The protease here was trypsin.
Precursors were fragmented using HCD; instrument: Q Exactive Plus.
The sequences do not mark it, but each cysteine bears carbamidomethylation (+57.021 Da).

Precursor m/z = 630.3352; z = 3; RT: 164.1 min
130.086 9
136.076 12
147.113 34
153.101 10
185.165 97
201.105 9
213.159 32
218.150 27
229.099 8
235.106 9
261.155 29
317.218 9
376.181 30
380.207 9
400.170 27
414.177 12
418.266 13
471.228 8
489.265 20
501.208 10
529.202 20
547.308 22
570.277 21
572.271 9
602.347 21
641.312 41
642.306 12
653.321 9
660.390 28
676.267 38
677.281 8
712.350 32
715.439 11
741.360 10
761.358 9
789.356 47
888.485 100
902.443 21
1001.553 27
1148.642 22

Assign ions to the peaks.
y_1 +K 147.113
y_2 +A 218.150
y_3 +V 317.218
y_4 +T 418.266
y_5 +Q(+0.98) 547.308
y_6 +L 660.390
y_8 +PM 888.485
y_10 +FL 1148.642
b_2 +VL 213.159
b_6 741.360
y_1-NH3 130.086
a_2 185.165
PM-CO internal 201.105
PM internal 229.099
FEH internal 414.177
PMLQ(+0.98) internal 471.228
DFEH internal 529.202
PMLQ(+0.98)T internal 572.271

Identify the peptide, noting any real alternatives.
VLDFEHFLPMLQ(+0.98)TVAK
Estimated probability: 99%